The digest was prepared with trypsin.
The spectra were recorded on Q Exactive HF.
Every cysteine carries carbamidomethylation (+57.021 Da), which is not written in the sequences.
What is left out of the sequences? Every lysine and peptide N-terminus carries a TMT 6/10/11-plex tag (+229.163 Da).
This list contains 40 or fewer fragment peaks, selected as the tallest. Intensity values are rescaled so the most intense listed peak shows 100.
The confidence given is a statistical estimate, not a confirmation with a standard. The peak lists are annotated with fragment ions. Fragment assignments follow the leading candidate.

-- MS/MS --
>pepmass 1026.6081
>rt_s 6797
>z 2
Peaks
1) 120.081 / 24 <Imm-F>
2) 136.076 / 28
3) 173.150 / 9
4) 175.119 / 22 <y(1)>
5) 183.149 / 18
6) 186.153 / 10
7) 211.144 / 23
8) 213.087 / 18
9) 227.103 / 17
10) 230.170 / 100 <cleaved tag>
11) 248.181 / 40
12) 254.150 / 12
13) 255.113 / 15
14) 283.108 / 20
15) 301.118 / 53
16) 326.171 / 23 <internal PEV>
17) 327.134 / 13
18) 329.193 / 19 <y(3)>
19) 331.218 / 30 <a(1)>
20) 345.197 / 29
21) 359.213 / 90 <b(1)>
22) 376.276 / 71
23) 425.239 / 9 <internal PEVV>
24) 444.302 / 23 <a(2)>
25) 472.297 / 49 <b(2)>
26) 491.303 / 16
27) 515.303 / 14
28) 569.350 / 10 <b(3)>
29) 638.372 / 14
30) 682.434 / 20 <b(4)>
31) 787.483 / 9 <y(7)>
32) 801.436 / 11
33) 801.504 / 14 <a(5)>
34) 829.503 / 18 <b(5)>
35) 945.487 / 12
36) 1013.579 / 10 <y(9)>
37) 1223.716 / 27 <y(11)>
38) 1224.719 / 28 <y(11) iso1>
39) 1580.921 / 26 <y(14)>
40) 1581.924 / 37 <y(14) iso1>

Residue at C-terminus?
That is arginine (R).

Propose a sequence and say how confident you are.
ELPLFPLPEVVLFPGR 99%

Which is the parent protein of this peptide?
Peptidase S16, lon-like (Synpcc7942_0882, Q31PV7), residues 10 to 25.

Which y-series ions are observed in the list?
y1, y3, y7, y9, y11 and y14.

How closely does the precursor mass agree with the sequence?
The deviation from the calculated m/z of 1026.6084 is -0.3 ppm.

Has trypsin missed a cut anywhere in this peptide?
Missed sites: 0.